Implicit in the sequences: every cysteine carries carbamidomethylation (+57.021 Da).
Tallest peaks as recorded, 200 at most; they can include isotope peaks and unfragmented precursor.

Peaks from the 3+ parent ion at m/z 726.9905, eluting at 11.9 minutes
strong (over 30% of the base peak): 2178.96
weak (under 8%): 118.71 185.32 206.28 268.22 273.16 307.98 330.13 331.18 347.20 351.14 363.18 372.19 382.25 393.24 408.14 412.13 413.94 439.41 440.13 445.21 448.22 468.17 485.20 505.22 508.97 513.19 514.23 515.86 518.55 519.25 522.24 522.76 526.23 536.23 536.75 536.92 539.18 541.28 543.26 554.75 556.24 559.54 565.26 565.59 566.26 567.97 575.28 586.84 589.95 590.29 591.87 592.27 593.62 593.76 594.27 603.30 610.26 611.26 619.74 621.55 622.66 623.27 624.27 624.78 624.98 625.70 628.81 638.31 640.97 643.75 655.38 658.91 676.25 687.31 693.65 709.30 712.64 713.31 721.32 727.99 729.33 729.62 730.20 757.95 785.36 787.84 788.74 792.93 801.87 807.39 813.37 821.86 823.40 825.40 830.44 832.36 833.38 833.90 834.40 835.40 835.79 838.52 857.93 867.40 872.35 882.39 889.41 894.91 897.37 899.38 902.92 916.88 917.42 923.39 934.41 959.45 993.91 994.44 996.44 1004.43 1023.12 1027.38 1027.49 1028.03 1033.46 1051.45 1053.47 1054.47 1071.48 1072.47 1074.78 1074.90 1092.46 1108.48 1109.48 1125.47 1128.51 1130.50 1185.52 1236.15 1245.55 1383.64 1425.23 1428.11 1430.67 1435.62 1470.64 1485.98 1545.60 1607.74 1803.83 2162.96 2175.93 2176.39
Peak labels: [(347.20, "y3"), (519.25, "y5"), (590.29, "y6"), (897.37, "y8"), (994.44, "y9"), (1051.45, "y10"), (526.23, "y10^2"), (1108.48, "y11"), (554.75, "y11^2"), (1245.55, "y12"), (623.27, "y12^2"), (687.31, "y13^2"), (1470.64, "y14"), (785.36, "y15^2"), (833.90, "y16^2"), (1803.83, "y17"), (959.45, "y18^2"), (513.19, "b4"), (709.30, "b6"), (934.41, "b8"), (1071.48, "b9"), (536.23, "b9^2"), (1128.51, "b10"), (1185.52, "b11"), (916.88, "b17^2"), (445.21, "y4-17"), (1033.46, "y10-18"), (1053.47, "b9-18"), (1054.47, "b9-17"), (556.24, "b10-17^2"), (821.86, "b15-18^2"), (993.91, "b19-18^2"), (721.32, "precursor-17^3"), (834.40, "y16^2 isotope"), (1072.47, "b9 isotope"), (1109.48, "y11 isotope")]
Peptide: TCNHPVPQHGGPFCAGDATR - 0.90
Modified residues: only the fixed ones
Molecular formula: C90H135N31O29S2
Matched intensity: 14%
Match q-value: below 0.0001
From protein: Properdin (CFP, P27918)
Protein positions: 283-302
Protein's organism: Homo sapiens

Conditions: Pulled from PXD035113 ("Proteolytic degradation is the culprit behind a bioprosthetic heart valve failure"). The sample under study is from Homo sapiens. The protein sample was treated with trypsin for digestion. Data were collected on maXis.